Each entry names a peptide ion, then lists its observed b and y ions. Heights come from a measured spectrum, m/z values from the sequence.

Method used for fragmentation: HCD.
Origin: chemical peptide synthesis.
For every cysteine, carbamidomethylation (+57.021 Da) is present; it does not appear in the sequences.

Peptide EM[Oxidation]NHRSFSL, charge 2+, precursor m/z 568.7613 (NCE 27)
503.214 100 = b8 2+, 860.437 89 = y7, 609.336 58 = y5, 219.134 49 = y2, 459.698 49 = b7 2+, 746.394 44 = y6, 504.240 35 = y8 2+, 430.722 28 = y7 2+, 277.085 19 = b2, 386.164 16 = b6 2+
684.288 16 = b5, 132.102 15 = y1, 373.701 15 = y6 2+, 918.389 14 = b7, 771.320 11 = b6, 1005.421 8 = b8, 366.202 6 = y3, 391.128 5 = b3, 110.071 4 = imm(H), 342.648 3 = b5 2+

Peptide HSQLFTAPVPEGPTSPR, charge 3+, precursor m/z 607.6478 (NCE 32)
840.421 100 = y8, 420.714 71 = y8 2+, 614.326 56 = y6, 785.394 46 = b7, 743.368 21 = y7, 557.304 14 = y5, 466.241 13 = b4, 981.515 11 = b9, 714.357 10 = b6, 613.309 9 = b5
1036.542 9 = y10, 357.682 6 = b6 2+, 842.439 5 = y16 2+, 353.157 4 = b3, 393.201 4 = b7 2+, 939.489 4 = y9, 225.098 3 = b2, 272.172 3 = y2, 359.204 3 = y3, 460.251 3 = y4
279.156 2 = y5 2+, 441.727 2 = b8 2+, 882.447 2 = b8, 175.119 1 = y1, 307.158 1 = b5 2+

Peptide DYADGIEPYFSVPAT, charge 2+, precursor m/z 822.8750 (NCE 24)
288.155 100 = y3, 764.310 16 = b7, 635.267 11 = b6, 1357.595 11 = b12, 881.440 8 = y8, 1171.494 6 = b10, 279.098 5 = b2, 522.183 5 = b5, 1010.483 5 = y9, 350.135 3 = b3
387.224 3 = y4, 465.162 3 = b4, 1024.426 3 = b9, 191.103 2 = y2, 1258.526 2 = b11, 120.066 1 = y1

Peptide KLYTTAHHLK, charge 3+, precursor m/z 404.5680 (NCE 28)
485.759 100 = y8 2+, 807.447 91 = y7, 542.301 87 = y9 2+, 706.399 70 = y6, 397.256 64 = y3, 147.113 62 = y1, 404.227 62 = y7 2+, 534.315 55 = y4, 605.352 40 = y5, 476.754 38 = b8 2+
815.441 34 = b7, 260.197 32 = y2, 267.661 23 = y4 2+, 353.703 21 = y6 2+, 533.296 19 = b9 2+, 970.510 17 = y8

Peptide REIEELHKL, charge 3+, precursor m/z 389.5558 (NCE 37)
286.151 100 = b2, 399.235 49 = b3, 528.278 41 = b4, 260.197 26 = y2, 657.320 26 = b5, 397.256 23 = y3, 199.132 5 = y3 2+, 770.404 5 = b6, 132.102 3 = y1, 255.674 2 = y4 2+
510.340 2 = y4, 518.283 1 = b8 2+

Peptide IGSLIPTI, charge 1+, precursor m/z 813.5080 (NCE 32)
330.202 100 = y3, 371.229 34 = b4, 233.150 14 = y2, 258.145 11 = b3, 443.286 8 = y4, 171.113 7 = b2, 484.313 6 = b5, 682.413 2 = b7

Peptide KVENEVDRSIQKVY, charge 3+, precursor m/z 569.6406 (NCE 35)
649.839 100 = b11 2+, 713.886 65 = b12 2+, 182.081 56 = y1, 699.367 47 = b6, 585.809 30 = b10 2+, 281.150 28 = y2, 1170.611 21 = b10, 228.171 14 = b2, 529.267 14 = b9 2+, 600.299 14 = b5
740.376 14 = y12 2+, 789.910 14 = y13 2+, 1298.670 14 = b11, 357.213 9 = b3, 409.245 9 = y3, 763.420 9 = b13 2+, 554.311 7 = y9 2+, 814.394 7 = b7, 471.256 5 = b4, 485.751 5 = b8 2+
675.854 5 = y11 2+, 618.833 2 = y10 2+, 1008.547 2 = y8, 1107.616 2 = y9